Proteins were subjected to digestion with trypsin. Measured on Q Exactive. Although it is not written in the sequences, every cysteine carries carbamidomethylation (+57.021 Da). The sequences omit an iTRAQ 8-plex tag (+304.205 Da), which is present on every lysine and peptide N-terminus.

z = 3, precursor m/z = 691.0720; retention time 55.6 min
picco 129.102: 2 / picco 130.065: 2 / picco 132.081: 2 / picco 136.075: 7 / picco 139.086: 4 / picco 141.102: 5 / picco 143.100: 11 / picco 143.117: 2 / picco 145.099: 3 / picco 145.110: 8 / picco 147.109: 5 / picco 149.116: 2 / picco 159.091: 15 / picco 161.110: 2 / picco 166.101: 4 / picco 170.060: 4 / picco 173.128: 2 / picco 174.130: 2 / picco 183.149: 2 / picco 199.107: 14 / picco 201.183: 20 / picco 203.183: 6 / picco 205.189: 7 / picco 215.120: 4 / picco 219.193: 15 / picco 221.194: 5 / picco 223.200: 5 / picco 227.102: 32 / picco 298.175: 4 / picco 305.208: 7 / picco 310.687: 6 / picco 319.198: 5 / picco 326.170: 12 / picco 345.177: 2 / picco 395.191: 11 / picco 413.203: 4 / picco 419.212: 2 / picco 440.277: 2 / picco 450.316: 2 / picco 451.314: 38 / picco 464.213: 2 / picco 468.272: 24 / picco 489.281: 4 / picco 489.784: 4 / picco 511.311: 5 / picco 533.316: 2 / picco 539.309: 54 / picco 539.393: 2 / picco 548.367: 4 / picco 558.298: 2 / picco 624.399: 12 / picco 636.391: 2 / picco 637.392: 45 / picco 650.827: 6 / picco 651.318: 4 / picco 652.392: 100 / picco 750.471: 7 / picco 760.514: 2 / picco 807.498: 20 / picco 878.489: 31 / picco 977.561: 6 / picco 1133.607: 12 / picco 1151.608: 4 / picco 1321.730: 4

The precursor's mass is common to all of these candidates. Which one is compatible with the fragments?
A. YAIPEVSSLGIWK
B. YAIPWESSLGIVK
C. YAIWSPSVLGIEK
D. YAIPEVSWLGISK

A
Count of matched b and y ions: 12 for A, 5 for B, 6 for C and 6 for D.

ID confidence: confident, 99%
Fragment ions:
451.314 y1
637.392 y2
319.198 y2(2+)
750.471 y3
807.498 y4
468.272 b1
539.309 b2
652.392 b3
878.489 b5
977.561 b6
1151.608 b8
1321.730 b10
310.687 y2-NH3(2+)
1133.607 b8-H2O
440.277 a1
511.311 a2
624.399 a3
199.107 internal PE-CO
227.102 internal PE
326.170 internal PEV
345.177 internal SSLG
413.203 internal PEVS
136.075 Y immonium
159.091 W immonium
305.208 cleaved tag